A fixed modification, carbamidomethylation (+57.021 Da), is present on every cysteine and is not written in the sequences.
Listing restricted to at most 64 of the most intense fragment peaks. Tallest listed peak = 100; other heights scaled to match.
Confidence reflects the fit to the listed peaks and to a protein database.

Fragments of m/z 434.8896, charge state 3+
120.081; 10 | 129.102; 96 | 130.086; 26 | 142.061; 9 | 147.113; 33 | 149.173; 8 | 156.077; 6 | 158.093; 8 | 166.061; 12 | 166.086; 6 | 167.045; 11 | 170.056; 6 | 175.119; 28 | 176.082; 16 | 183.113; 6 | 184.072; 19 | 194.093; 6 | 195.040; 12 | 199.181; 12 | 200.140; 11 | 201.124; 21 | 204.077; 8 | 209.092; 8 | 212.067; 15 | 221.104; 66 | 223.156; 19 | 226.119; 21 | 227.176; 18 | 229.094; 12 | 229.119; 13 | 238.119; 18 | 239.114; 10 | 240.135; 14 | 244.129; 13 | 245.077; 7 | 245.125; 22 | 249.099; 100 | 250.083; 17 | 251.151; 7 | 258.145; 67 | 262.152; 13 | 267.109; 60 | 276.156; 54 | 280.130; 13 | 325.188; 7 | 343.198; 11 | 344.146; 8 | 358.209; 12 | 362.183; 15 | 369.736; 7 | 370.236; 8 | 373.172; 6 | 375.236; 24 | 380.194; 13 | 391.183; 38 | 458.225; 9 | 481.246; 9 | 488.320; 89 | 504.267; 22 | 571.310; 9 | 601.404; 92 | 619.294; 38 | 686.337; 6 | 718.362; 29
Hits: {"NNIDKVDIDEK": "very strong, 99%"}
Mods: none; Molecular formula: C54H91N15O22; Monoisotopic mass: 1301.6463 Da; Matched intensity: 34%; Backbone bonds with an ion: 8 of 10; Protein's organism: Fusobacterium nucleatum; Measured neutral mass: 1301.647 Da; Residues whose order the peaks leave open: D4-K5
Peaks accounted for: 147.11 y1, 276.16 y2, 391.18 y3, 504.27 y4, 619.29 y5, 718.36 y6, 481.25 y8^2, 229.09 b2, 129.10 y1-H2O, 130.09 y1-NH3, 258.15 y2-H2O, 373.17 y3-H2O, 212.07 b2-NH3, 343.20 DKV internal, 344.15 DID internal, 458.23 DKVD internal
Likely interfering peptide: EHILLSR/2 at m/z 434.26, with 175.12 y1, 262.15 y2, 267.11 b2, 375.24 y3, 380.19 b3, 488.32 y4, 601.40 y5

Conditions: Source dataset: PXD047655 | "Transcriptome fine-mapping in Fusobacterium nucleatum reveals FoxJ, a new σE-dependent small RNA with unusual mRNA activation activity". Sample: Fusobacterium nucleatum subsp. nucleatum ATCC 23726. The sample: strain: ATCC 23726; material: cells; genome: NZ_CP028109.1. Proteins were subjected to digestion with trypsin. For these measurements the instrument was Orbitrap Fusion and fragmentation was done by HCD.